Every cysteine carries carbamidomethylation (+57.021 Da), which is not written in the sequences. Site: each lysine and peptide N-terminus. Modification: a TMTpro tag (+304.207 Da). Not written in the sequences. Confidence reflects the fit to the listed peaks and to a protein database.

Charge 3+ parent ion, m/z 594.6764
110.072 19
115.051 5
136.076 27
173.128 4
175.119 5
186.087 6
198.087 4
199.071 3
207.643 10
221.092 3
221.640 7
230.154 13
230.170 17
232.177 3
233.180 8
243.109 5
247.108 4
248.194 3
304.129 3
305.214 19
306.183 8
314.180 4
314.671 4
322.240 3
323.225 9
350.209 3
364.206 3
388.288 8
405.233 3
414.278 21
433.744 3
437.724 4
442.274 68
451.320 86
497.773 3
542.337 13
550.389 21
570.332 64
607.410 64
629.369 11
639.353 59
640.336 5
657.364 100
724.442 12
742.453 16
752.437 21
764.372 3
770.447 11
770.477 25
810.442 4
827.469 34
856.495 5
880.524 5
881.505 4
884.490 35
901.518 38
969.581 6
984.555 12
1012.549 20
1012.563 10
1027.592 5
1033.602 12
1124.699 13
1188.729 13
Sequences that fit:
  HQSLGGQYGVK (0.99)
Chemical formula: C67[13C]14H130N18[15N]4O22
Monoisotopic mass: 1781.0081 Da
Precursor mass error: -0.4 ppm
Intensity explained: 77%
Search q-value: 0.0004
From protein: Protein disulfide-isomerase A6 (PDIA6, A0A9F2MXG3)
Position in protein: 91-101
Assigned peaks: immonium H = 110.072 | int GG = 115.051 | immonium Y = 136.076 | int GQ = 186.087 | int YG = 221.092 | b(1)^2 = 221.640 | int GGQ = 243.109 | intact tag = 305.214 | b(5)-18^2 = 405.233 | a(1) = 414.278 | b(6)-18^2 = 433.744 | b(1) = 442.274 | y(1) = 451.320 | b(7)-18^2 = 497.773 | a(2) = 542.337 | y(2) = 550.389 | b(2) = 570.332 | y(3) = 607.410 | a(3) = 629.369 | b(3)-18 = 639.353 | b(3)-17 = 640.336 | b(3) = 657.364 | a(4) = 742.453 | b(4)-18 = 752.437 | b(4) = 770.447 | y(4) = 770.477 | b(5)-17 = 810.442 | b(5) = 827.469 | a(6) = 856.495 | y(5)-17 = 881.505 | b(6) = 884.490 | a(7) = 984.555 | b(7) = 1012.549

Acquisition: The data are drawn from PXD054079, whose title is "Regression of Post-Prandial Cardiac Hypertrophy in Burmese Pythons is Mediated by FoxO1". organism=Python bivittatus. Sample details: material: heart ventricle tissue; mixed: pooled feeding timepoints (TMT multiplex). Proteolytic enzyme: trypsin. Which instrument? Q Exactive HF-X. These are deconvoluted peaks, so an ion of higher charge, the precursor included, can appear at its 1+ m/z.